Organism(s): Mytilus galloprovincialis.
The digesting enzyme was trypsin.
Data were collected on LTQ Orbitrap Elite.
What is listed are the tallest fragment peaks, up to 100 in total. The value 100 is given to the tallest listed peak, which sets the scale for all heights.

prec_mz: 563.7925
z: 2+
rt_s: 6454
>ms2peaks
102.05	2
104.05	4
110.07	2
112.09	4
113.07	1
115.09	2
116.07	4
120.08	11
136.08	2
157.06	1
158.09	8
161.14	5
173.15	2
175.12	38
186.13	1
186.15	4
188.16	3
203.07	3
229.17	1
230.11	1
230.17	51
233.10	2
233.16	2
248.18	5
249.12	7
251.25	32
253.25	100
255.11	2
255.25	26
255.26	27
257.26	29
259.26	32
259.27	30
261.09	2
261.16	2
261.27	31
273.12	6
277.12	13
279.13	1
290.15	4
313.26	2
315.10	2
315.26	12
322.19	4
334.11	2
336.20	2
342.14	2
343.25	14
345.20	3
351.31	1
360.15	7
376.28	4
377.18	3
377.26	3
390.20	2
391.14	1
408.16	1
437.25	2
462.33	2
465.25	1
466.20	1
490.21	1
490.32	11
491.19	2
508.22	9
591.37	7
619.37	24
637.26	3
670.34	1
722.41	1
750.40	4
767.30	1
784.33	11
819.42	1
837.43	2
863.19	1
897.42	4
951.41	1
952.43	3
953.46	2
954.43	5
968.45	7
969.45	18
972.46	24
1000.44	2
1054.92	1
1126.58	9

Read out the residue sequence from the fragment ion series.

The uncharged mass of the precursor at m/z 563.7925 (2+) is 1125.570 Da.

y ladder, starting at 19.018 for water plus a proton, read from the C-terminus:
y1 175.12: +156.10 = R
y2 290.15: +115.03 = D
y3 377.18: +87.03 = S
y4 508.22: +131.04 = M
y5 637.26: +129.04 = E
y6 784.33: +147.07 = F
Taking the last y ion from MH+ leaves 342.25 = L/I with the terminal +229.16

b ladder from the N-terminus, baseline proton = 1.007:
b1 343.25: +342.24 = L/I with the terminal +229.16
b2 490.32: +147.07 = F
b3 619.37: +129.05 = E
b4 750.40: +131.03 = M
End of the b ladder to MH+ - H2O: 358.17 = residues not identified by this step

Calculated mass 1125.569 Da; matched peptide (tmt)-IFEMSDR. Note that the steps do not separate L from I.

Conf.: secure, 99%
Fragment assignments:
E immonium	102.05
M immonium	104.05
R-17 immonium	112.09
F immonium	120.08
y1-17	158.09
y1	175.12
cleaved tag	230.17
y2-17	273.12
y2	290.15
a1	315.26
MSD internal	334.11
b1	343.25
y3-17	360.15
y3	377.18
FEM internal	408.16
a2	462.33
y4-18	490.21
b2	490.32
y4-17	491.19
y4	508.22
a3	591.37
b3	619.37
y5	637.26
a4	722.41
b4	750.40
y6-17	767.30
y6	784.33
b5-18	819.42
prec	1126.58